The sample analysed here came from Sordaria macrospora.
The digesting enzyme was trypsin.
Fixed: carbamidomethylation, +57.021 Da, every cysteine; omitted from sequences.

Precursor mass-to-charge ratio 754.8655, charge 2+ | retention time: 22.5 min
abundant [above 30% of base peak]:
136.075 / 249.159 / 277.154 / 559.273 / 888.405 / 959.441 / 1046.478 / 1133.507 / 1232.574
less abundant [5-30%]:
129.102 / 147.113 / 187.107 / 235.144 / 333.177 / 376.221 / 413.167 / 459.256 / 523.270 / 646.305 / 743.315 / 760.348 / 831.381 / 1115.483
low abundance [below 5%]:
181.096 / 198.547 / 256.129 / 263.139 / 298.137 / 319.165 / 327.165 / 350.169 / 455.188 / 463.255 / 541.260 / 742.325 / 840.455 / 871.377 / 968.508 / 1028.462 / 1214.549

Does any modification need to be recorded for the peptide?
No modification to report.

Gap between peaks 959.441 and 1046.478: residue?
gap=87.037; residue=serine (S); residue mass=87.032

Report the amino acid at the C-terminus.
K, that is, lysine.

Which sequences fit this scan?
LYVSSAGANSPEADK
Estimated confidence: 0.99
Alternatives: none

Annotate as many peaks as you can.
y1 = 147.113, y3 = 333.177, y5 = 559.273, y6 = 646.305, y7 = 760.348, y8 = 831.381, y9 = 888.405, y10 = 959.441, y11 = 1046.478, y12 = 1133.507, y13 = 1232.574, b2 = 277.154, b3 = 376.221, b4 = 463.255, y1-H2O = 129.102, y5-H2O = 541.260, y7-NH3 = 743.315, y9-NH3 = 871.377, y11-H2O = 1028.462, a2 = 249.159, int VS = 187.107, int YV-CO = 235.144, int YV = 263.139, int PEA = 298.137, int YVS = 350.169, int PEAD = 413.167, imm(Y) = 136.075

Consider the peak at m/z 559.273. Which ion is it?
m/z 559.273, ion y5, the last 5 residues (PEADK), charge 1+.

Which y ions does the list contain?
y1, y3, y5, y6, y7, y8, y9, y10, y11, y12 and y13.

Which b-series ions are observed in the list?
b2, b3 and b4.